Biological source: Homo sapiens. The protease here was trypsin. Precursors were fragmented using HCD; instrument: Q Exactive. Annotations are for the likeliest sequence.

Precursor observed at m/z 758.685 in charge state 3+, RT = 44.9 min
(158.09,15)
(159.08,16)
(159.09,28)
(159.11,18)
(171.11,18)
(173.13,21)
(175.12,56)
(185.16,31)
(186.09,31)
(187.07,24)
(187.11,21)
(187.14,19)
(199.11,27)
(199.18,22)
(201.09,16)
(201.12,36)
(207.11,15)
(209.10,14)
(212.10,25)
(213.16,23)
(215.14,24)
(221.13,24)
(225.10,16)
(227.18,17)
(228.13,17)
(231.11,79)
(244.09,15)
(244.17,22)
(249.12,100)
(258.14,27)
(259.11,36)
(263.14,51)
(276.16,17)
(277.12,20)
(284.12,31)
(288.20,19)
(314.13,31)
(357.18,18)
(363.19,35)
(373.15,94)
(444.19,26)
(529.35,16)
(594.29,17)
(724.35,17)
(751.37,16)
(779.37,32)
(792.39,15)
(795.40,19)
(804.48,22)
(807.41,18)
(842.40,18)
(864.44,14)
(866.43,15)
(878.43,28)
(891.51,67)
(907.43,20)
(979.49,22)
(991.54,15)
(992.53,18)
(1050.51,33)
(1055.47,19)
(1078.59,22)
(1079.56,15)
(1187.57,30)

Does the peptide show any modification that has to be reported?
Yes, report propionamide on C14.

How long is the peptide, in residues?
Number of residues: 19.

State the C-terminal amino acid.
Lysine [K].

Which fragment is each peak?
  249.12 a2
  373.15 b3-H2O
  259.11 b2-H2O
  363.19 y3
  1050.51 y9
  1187.57 y10
  258.14 y2-H2O
  444.19 b4-H2O
  979.49 y8
  277.12 b2
  1055.47 b18-H2O²⁺
  842.40 y14²⁺
  594.29 y10²⁺
  276.16 y2
  751.37 y6
  864.44 y7

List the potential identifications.
EFNAETFTFHADIC[Propionamide]TLSEK
Conf.: confident
Other candidates: nothing close

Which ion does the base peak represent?
Assignment for m/z 249.12: a2, i.e. the first 2 residues (EF), charge 1+, minus CO.

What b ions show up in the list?
b2.

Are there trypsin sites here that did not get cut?
None were missed.